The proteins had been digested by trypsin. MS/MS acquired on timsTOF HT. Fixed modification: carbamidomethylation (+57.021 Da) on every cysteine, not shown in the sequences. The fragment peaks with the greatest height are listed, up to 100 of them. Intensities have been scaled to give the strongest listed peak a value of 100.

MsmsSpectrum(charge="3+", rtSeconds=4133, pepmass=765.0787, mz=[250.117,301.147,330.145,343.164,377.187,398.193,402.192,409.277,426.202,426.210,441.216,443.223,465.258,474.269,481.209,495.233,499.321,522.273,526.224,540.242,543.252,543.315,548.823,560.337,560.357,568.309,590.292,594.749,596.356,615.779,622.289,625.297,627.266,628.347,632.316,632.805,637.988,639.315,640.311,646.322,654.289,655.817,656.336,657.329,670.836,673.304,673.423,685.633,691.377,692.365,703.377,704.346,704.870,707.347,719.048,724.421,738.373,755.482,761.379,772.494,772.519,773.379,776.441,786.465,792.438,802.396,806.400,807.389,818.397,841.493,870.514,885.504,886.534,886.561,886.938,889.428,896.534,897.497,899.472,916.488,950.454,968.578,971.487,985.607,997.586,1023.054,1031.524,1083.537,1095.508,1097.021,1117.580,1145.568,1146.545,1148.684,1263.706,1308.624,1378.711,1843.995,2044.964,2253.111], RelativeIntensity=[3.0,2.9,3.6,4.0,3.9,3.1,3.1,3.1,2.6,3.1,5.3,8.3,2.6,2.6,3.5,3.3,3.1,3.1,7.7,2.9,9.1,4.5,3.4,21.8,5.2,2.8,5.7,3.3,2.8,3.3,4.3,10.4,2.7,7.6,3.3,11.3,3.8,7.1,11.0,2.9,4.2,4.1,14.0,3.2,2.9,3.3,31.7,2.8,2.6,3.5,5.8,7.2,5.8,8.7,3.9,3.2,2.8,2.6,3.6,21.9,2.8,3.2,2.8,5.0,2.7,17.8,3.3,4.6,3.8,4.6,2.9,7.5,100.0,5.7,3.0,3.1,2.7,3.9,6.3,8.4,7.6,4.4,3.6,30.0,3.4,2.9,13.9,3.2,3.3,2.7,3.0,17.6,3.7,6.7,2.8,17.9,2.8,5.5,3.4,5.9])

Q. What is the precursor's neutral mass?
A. The calculation (m/z − 1.00728) × 3 returns 2292.214 Da.

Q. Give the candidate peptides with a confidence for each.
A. NVSNQIFLDNYVNVLNSLVK - very strong

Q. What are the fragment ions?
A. {"b3": 301.147, "int LDN": 343.164, "int SNQI": 443.223, "b5-NH3": 526.224, "b5": 543.252, "y5-NH3": 543.315, "y5": 560.337, "b6-NH3": 639.315, "b6": 656.336, "y6": 673.423, "y7": 772.494, "y8": 886.534, "b8-NH3": 899.472, "b8": 916.488, "y9-NH3": 968.578, "y9": 985.607, "b9": 1031.524, "b10": 1145.568, "b11": 1308.624}

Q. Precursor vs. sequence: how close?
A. Theoretical m/z 765.0777; mass error +1.3 ppm.

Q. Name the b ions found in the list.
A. b3, b5, b6, b8, b9, b10 and b11.

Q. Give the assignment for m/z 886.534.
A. m/z 886.534: y8, the last 8 residues (NVLNSLVK), charge 1+.

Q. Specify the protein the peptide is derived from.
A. SusD/RagB family nutrient-binding outer membrane lipoprotein (D1632_16905, A0A3M7L8W0), residues 83 to 102.